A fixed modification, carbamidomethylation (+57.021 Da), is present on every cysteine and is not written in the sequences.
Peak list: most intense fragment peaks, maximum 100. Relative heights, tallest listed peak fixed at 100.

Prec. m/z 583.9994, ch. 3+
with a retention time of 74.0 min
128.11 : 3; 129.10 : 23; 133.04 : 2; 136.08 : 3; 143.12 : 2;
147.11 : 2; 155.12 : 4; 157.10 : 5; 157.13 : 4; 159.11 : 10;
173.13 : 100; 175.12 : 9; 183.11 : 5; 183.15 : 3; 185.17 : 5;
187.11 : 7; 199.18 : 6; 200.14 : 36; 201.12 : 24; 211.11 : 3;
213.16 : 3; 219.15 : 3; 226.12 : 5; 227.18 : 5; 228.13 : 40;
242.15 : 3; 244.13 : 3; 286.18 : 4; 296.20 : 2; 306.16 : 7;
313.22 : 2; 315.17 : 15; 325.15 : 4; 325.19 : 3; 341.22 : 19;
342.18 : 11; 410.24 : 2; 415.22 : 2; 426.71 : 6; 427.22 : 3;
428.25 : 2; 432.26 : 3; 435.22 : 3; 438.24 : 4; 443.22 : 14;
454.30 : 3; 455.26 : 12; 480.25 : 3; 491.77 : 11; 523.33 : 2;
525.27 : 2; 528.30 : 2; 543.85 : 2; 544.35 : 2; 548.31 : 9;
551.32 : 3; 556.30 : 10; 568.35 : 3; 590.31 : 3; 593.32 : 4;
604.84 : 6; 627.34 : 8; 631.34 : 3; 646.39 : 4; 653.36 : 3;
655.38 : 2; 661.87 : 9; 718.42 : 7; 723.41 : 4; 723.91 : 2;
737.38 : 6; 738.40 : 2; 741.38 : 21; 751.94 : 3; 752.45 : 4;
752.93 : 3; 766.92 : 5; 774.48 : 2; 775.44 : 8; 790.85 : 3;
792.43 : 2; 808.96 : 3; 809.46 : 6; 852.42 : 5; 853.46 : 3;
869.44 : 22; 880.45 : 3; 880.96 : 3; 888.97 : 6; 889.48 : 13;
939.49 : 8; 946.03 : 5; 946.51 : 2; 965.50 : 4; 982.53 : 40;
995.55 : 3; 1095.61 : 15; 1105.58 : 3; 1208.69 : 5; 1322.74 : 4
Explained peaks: 175.12 -> y1 +R, 306.16 -> y2 +M, 443.22 -> y3 +H, 556.30 -> y4 +L, 627.34 -> y5 +A, 741.38 -> y6 +N, 869.44 -> y7 +Q, 435.22 -> y7++, 982.53 -> y8 +L, 491.77 -> y8++, 1095.61 -> y9 +I, 548.31 -> y9++, 1208.69 -> y10 +L, 604.84 -> y10++, 1322.74 -> y11 +N, 661.87 -> y11++, 718.42 -> y12++ +L, 775.44 -> y13++ +N, 201.12 -> b2 +SL, 315.17 -> b3 +N, 428.25 -> b4 +L, 655.38 -> b6 +NL, 852.42 -> y7-NH3, 426.71 -> y7-NH3++, 965.50 -> y8-NH3, 653.36 -> y11-NH3++, 766.92 -> y13-NH3++, 183.11 -> b2-H2O, 410.24 -> b4-H2O, 525.27 -> b5-NH3, 173.13 -> a2, 199.18 -> int LI-CO, 200.14 -> int LN-CO, 227.18 -> int LI, 228.13 -> int LN, 242.15 -> int LQ, 341.22 -> int LNL, 342.18 -> int NLN, 454.30 -> int LNLI, 455.26 -> int LNLN
Putative IDs:
1. SLNLNLILQNALHMR	secure
PTMs: none
Formula: C76H132N24O21S
Calculated mass: 1748.9720 Da
Matched intensity: 69%
Organism: Psylliodes chrysocephalus
Neutral mass: 1748.976 Da
Residues whose order the peaks leave open: S1-L2

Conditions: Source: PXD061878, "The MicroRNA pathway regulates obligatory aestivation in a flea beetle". Sample from Psylliodes chrysocephalus. Recorded for this sample: material: whole body, adult females (pool of 4). Proteins were subjected to digestion with trypsin. Precursors were fragmented using HCD; instrument: Q Exactive.